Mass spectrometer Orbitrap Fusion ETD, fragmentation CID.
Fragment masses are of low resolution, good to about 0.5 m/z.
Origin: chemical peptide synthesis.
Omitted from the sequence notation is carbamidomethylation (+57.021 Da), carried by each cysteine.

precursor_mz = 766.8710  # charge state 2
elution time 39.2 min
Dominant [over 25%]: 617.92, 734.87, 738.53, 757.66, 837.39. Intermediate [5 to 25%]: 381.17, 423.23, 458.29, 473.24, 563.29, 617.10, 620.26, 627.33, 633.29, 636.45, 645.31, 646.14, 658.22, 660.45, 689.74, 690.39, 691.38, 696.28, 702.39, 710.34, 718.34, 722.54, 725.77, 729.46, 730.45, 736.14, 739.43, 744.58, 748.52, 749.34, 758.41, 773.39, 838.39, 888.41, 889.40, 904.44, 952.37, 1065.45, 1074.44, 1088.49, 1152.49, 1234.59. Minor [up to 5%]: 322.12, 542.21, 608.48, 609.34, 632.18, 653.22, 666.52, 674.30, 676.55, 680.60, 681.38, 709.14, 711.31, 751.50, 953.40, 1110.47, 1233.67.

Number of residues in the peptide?
The peptide is 14 residues long.

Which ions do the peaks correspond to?
322.12: y2
423.23: y3
633.29: y5
690.39: y6
837.39: y7
952.37: y8
1065.45: y9
1152.49: y10
689.74: y12^2+
738.53: y13^2+
381.17: b4
696.28: b7
1110.47: b11
729.46: y13-18^2+
563.29: b6-18
757.66: parent-18^2+
691.38: y6 iso1
838.39: y7 iso1
953.40: y8 iso1

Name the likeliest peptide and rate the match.
- GPPESLDM(ox)GPLTFR - 0.99

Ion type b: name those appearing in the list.
b4, b7 and b11.

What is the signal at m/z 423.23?
The ion observed at m/z 423.23 is y3. It represents the last 3 residues (TFR), charge 1+.

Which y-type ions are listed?
y2, y3, y5, y6, y7, y8, y9, y10, y12 and y13.